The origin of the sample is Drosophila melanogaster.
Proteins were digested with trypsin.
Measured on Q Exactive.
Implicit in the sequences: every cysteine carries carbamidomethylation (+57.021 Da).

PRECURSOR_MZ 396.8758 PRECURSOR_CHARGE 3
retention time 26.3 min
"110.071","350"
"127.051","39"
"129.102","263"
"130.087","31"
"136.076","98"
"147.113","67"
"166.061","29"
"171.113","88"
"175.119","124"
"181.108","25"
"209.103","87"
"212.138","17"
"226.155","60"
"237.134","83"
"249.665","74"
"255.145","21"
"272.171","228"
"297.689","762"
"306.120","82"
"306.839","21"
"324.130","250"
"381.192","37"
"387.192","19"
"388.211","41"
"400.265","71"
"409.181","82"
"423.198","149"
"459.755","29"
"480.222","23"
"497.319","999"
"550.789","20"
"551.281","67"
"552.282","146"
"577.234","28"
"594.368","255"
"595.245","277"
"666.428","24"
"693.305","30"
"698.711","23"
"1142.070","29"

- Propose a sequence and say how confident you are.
    GDVHADPPKPR [near certain, 99%]

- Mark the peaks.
  imm H at 110.071, y(1) at 175.119, internal-HA-CO at 181.108, internal-HA at 209.103, internal-PK at 226.155, internal-VH at 237.134, y(2)-NH3 at 255.145, y(2) at 272.171, y(5) 2+ at 297.689, internal-HAD at 324.130, y(3) at 400.265, b(4) at 409.181, internal-DVHA at 423.198, b(5) at 480.222, y(4) at 497.319, b(6)-H2O at 577.234, y(5) at 594.368, b(6) at 595.245

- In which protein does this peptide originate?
  Uncharacterized protein (CG2164, Q8IMJ2), residues 855 to 865.

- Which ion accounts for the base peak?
  For m/z 497.319, the assignment is y(4): the last 4 residues (PKPR), charge 1+.

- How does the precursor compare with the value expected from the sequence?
  The calculated m/z comes out at 396.8755, for an error of +0.7 ppm.

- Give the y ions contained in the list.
  y1, y2, y3, y4 and y5.